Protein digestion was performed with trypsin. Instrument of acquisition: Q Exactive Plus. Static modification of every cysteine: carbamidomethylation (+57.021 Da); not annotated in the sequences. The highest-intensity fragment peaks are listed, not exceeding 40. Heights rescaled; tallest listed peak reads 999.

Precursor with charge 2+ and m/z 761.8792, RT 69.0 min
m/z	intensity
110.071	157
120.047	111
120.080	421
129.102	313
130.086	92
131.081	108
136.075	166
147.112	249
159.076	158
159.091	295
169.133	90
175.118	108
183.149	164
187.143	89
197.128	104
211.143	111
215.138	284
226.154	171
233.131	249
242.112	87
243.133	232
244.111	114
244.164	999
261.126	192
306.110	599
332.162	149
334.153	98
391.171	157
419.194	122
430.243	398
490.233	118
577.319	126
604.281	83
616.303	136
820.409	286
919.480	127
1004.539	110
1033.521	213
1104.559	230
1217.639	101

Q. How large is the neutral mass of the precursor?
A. 1521.744 Da = 2 × (m/z − 1.00728).

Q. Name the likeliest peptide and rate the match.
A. SAM[+15.9949]LANVGWFWPK, probability 0.99

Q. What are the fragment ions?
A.
244.164 y(2)
306.110 b(3)
120.080 imm(F)
430.243 y(3)
129.102 y(1)-H2O
159.091 imm(W)
820.409 y(6)
147.112 y(1)
233.131 internal M[+15.9949]L-CO
1104.559 y(9)
1033.521 y(8)
261.126 internal M[+15.9949]L
226.154 y(2)-H2O
159.076 b(2)
332.162 internal AM[+15.9949]L
919.480 y(7)
419.194 b(4)
490.233 b(5)
131.081 a(2)
1217.639 y(10)
334.153 internal WF
130.086 y(1)-NH3
242.112 b(3)-CH4SO

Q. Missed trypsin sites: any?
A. No missed sites.